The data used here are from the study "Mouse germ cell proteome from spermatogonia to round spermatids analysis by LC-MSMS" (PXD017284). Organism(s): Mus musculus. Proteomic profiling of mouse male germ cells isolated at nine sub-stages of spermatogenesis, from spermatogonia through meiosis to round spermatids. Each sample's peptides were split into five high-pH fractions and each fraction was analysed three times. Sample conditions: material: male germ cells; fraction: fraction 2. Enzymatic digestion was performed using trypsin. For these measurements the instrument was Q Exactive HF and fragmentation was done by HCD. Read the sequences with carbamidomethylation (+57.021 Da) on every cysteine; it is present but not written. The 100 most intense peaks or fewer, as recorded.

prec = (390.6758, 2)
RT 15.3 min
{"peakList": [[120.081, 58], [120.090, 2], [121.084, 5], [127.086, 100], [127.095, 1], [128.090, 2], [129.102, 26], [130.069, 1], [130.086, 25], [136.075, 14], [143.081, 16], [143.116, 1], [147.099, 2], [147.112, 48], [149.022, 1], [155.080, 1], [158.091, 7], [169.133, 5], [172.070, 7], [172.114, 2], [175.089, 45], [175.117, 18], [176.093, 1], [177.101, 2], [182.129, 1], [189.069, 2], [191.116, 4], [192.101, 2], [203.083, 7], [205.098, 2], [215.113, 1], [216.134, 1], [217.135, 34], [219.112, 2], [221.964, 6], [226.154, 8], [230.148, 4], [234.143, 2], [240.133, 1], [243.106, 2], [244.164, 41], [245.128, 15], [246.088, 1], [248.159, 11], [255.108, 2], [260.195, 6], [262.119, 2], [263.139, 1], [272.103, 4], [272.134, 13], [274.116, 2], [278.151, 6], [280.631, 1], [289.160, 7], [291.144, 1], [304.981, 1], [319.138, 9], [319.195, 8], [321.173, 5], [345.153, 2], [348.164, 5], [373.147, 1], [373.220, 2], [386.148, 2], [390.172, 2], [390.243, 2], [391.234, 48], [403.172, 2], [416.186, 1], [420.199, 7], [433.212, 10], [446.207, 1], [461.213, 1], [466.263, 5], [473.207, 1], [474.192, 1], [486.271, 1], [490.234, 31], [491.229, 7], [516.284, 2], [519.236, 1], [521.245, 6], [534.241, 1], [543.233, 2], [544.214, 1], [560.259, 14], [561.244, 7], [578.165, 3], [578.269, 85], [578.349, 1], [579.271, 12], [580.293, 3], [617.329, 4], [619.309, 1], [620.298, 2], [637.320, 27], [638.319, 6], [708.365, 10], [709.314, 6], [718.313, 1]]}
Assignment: AMGTMNR
Posterior probability: 0.99
Alternative assignments: none
Elemental formula: C29H53N11O10S2
Monoisotopic mass: 779.3418 Da
Share of listed intensity explained: 25%
Cleavages seen: 6 of 6
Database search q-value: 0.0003
From protein: Charged multivesicular body protein 2a (Chmp2a, Q9DB34)
Position in protein: 109-115
Species: Mus musculus
Precursor neutral mass: 779.337 Da
Labelled peaks: [(158.09, "y1-NH3"), (175.09, "a2"), (175.12, "y1"), (176.09, "a2 isotope"), (203.08, "b2"), (272.13, "y2-NH3"), (280.63, "y5-H2O++"), (289.16, "y2"), (403.17, "y3-NH3"), (420.20, "y3"), (521.25, "y4"), (560.26, "y5-H2O"), (561.24, "y5-NH3"), (578.27, "y5"), (579.27, "y5 isotope"), (709.31, "y6")]